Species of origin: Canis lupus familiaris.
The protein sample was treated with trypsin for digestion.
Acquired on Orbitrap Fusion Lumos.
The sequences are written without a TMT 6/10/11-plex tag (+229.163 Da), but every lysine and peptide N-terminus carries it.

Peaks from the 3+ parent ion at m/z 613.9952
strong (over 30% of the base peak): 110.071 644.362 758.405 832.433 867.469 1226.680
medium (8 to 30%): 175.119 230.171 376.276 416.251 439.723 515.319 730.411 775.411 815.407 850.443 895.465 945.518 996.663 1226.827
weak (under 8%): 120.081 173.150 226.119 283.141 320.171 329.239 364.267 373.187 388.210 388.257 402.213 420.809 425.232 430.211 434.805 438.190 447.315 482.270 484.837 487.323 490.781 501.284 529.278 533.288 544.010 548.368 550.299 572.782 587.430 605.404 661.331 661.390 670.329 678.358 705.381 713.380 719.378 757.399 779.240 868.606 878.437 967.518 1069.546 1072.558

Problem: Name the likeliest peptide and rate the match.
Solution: WVENHLGPQFVER
Estimated confidence: confident

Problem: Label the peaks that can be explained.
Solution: 110.071 H immonium, 120.081 F immonium, 175.119 y1, 226.119 int. PQ, 230.171 cleaved tag, 283.141 int. GPQ, 373.187 int. PQF, 388.210 y6(2+), 388.257 a1, 416.251 b1, 430.211 int. GPQF, 439.723 b5-NH3(2+), 487.323 a2, 515.319 b2, 533.288 b7(2+), 550.299 y4, 644.362 b3, 661.331 y5-NH3, 678.358 y5, 719.378 b10(2+), 730.411 a4, 757.399 y6-H2O, 758.405 b4, 775.411 y6, 815.407 y7-NH3, 832.433 y7, 867.469 a5, 878.437 b5-NH3, 895.465 b5, 945.518 y8

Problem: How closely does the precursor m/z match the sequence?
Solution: Calc. m/z 613.9950, error +0.4 ppm.